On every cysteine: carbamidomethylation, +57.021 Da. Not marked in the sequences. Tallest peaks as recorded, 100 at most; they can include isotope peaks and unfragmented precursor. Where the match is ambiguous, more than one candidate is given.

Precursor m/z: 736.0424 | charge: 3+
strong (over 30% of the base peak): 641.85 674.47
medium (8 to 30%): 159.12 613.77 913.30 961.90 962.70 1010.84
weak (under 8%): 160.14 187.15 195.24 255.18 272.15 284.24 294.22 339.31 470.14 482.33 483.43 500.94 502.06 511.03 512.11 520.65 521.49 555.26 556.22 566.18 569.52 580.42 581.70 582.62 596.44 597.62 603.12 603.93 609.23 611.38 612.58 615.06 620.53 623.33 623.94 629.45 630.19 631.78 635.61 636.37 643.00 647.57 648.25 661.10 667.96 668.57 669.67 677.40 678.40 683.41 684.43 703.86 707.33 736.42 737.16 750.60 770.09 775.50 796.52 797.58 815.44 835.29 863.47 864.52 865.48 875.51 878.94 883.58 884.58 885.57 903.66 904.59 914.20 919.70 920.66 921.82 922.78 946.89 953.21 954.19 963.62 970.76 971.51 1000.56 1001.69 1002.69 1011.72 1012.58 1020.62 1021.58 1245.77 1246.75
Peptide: SVPPVARSS(ph)PQHSLSNPLPR
How sure: likely, 75%
Other possibilities: SVPPVARS(ph)SPQHSLSNPLPR [long shot, 20%]
Positional isomers that this scan does not fully resolve.
Protein match: Serine/threonine-protein kinase tousled-like 2 (TLK2, Q86UE8) | Protein positions: 103-122 | Organism: Homo sapiens
Labelled peaks, taking the likeliest candidate: 674.47 [y18³⁺ or y19-H3PO4³⁺], 641.85 [y17³⁺], 159.12 [a2], 1010.84 [y18²⁺], 961.90 [y17²⁺ or y18-H3PO4²⁺], 613.77 [b12-H3PO4²⁺], 913.30 [y17-H3PO4²⁺ or y16²⁺], 187.15 [b2], 883.58 [y8], 511.03 [y9²⁺], 683.41 [y6], 796.52 [y7], 953.21 [y17-H2O²⁺], 623.33 [y11²⁺], 482.33 [y4], 1001.69 [y18-H2O²⁺], 884.58 [y8 13C], 797.58 [y7 13C], 684.43 [y6 13C]

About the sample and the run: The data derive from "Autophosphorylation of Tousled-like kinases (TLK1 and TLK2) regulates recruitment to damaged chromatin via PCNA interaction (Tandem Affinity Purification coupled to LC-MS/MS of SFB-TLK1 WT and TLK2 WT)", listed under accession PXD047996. Sample: Homo sapiens. Which instrument? Orbitrap Fusion. MS2 resolution: low (0.5 m/z tolerance).